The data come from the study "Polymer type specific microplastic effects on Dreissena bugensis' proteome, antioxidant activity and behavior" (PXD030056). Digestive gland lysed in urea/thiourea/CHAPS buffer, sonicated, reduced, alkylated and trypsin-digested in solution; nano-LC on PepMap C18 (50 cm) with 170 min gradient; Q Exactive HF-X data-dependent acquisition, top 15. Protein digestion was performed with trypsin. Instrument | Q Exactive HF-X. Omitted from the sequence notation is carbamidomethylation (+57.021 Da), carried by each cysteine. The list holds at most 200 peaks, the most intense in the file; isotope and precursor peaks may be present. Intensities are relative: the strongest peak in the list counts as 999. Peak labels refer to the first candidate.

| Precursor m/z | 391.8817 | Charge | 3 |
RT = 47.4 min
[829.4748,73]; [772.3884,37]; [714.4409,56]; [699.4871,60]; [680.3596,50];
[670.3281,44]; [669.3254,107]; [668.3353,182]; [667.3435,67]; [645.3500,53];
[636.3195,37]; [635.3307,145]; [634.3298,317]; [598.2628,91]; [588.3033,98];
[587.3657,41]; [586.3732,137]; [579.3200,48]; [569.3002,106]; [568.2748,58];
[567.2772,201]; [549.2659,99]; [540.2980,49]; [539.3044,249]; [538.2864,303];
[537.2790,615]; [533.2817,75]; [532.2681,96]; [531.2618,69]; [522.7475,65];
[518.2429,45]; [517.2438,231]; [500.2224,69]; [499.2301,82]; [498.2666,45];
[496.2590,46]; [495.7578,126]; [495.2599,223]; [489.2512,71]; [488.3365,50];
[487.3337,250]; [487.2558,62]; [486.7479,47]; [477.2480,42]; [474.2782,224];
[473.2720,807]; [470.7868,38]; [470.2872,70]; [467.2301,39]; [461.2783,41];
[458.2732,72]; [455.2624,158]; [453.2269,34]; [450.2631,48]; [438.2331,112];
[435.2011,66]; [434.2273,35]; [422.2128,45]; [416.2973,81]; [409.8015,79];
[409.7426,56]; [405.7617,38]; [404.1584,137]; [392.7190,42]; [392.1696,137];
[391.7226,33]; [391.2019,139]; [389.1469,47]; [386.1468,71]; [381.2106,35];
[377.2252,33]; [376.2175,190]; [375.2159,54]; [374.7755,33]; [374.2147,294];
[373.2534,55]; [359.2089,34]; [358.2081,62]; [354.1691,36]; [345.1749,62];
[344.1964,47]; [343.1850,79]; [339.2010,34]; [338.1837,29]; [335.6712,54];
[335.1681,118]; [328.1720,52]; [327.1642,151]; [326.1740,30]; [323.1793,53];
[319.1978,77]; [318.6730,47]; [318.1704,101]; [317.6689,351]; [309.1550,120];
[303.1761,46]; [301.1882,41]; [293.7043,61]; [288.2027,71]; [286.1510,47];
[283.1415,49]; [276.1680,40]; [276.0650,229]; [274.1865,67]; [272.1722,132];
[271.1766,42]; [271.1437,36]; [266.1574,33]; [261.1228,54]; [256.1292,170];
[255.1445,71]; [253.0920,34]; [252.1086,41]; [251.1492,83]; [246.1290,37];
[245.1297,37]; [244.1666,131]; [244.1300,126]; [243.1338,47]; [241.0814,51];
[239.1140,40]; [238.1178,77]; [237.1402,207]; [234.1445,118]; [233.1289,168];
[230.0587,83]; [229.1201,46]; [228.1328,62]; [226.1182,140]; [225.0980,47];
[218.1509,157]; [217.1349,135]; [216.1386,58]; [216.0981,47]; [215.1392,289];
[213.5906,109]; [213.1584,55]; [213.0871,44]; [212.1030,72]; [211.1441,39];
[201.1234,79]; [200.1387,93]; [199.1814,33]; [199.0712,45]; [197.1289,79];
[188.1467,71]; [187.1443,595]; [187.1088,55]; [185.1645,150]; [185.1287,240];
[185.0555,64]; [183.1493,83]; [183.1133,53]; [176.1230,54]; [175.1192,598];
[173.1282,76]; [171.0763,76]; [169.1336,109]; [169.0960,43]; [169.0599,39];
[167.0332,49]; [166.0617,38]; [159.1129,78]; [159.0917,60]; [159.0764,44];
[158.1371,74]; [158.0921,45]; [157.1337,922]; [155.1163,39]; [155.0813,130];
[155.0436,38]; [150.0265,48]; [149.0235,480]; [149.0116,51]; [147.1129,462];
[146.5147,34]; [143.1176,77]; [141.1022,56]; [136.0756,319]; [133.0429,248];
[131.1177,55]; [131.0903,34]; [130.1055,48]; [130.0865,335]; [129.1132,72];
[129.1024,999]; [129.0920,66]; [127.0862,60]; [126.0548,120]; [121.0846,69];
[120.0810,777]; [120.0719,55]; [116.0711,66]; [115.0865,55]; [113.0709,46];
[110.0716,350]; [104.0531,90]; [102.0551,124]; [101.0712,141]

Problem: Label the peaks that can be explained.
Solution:
* 147.1129 = y1
* 218.1509 = y2
* 319.1978 = y3
* 376.2175 = y4
* 473.2720 = y5
* 237.1402 = y5(2+)
* 829.4748 = y8
* 495.2599 = y9(2+)
* 185.1287 = b2
* 129.1024 = y1-H2O
* 130.0865 = y1-NH3
* 200.1387 = y2-H2O
* 201.1234 = y2-NH3
* 301.1882 = y3-H2O
* 358.2081 = y4-H2O
* 455.2624 = y5-H2O
* 228.1328 = y5-H2O(2+)
* 486.7479 = y9-NH3(2+)
* 157.1337 = a2
* 238.1178 = internal PGT-H2O
* 256.1292 = internal PGT
* 327.1642 = internal PGTA
* 389.1469 = internal LCD
* 404.1584 = internal CDK
* 517.2438 = internal LCDK
* 133.0429 = C(cam) immonium
* 130.1055 = y1-H2O iso1
* 131.0903 = y1-NH3 iso1
* 158.1371 = a2 iso1
* 474.2782 = y5 iso1
* 495.7578 = y9(2+) iso1
* 496.2590 = y9(2+) iso2
* 518.2429 = internal LCDK iso1

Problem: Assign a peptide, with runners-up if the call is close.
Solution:
1. ALCDKLPGTAK - 0.99

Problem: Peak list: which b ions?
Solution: b2.

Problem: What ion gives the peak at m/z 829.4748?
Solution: That's y8 at m/z 829.4748, in other words the last 8 residues (DKLPGTAK), charge 1+.